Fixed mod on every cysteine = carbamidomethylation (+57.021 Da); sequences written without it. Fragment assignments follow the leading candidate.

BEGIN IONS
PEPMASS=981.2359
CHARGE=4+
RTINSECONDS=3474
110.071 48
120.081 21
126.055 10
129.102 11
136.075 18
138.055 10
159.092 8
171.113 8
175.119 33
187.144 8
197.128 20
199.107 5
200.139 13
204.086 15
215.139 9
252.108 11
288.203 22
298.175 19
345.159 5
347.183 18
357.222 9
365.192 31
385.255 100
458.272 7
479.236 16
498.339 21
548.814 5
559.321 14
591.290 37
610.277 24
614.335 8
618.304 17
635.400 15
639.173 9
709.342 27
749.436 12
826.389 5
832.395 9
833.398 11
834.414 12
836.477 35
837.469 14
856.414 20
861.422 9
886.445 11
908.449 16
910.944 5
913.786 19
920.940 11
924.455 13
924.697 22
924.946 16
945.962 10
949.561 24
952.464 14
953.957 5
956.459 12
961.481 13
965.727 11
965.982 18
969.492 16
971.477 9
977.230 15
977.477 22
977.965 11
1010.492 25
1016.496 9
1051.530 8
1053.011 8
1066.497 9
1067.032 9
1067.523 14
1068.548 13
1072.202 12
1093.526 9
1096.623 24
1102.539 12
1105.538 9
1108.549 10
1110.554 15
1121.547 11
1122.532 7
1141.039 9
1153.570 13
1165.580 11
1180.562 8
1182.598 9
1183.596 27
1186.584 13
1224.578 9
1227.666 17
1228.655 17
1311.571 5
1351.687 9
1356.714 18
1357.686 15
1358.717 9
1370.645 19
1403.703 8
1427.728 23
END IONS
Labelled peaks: y1 +R = 175.119 | y2 +L = 288.203 | y3 +P = 385.255 | y4 +I = 498.339 | y5 +H = 635.400 | y6 +N = 749.436 | y7 +S = 836.477 | y8 +L = 949.561 | y9 +F = 1096.623 | y9(2+) = 548.814 | y10 +M = 1227.666 | y10(2+) = 614.335 | y11 +E = 1356.714 | y12 +A = 1427.728 | y17(2+) = 1016.496 | y19(2+) +TA = 1102.539 | y24(3+) = 913.786 | y31(3+) = 1186.584 | y32(4+) +H = 924.455 | b3 +NLH = 365.192 | b4 +N = 479.236 | b5 +M = 610.277 | b6 +V = 709.342 | b7 +F = 856.414 | b8 +I = 969.492 | b9 +V = 1068.548 | b10 +D = 1183.596 | b12 +PA = 1351.687 | b17(2+) = 945.962 | b18(2+) +E = 1010.492 | b19(2+) +L = 1067.032 | b22(3+) +M(+15.99)NT = 832.395 | y15-H2O(2+) = 886.445 | y19-H2O(2+) = 1093.526 | b3-H2O = 347.183 | b8-NH3 = 952.464 | b9-NH3 = 1051.530 | b10-H2O = 1165.580 | a2 = 200.139 | internal HN = 252.108 | internal NMV = 345.159 | imm H = 110.071 | imm F = 120.081
Candidate: NLHNMVFIVDPAHETTAELM(+15.99)NTAEMFLSNHIPLR
Confidence: confident, 99%
PTMs: oxidation on M20
Elemental formula: C172H269N47O52S3
Monoisotopic mass: 3920.9012 Da
Precursor mass error: +3.4 ppm
Bond coverage: 26 of 33
Precursor neutral mass: 3920.914 Da

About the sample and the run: This one is from Homo sapiens. Proteins were subjected to digestion with trypsin. Fragmentation: HCD.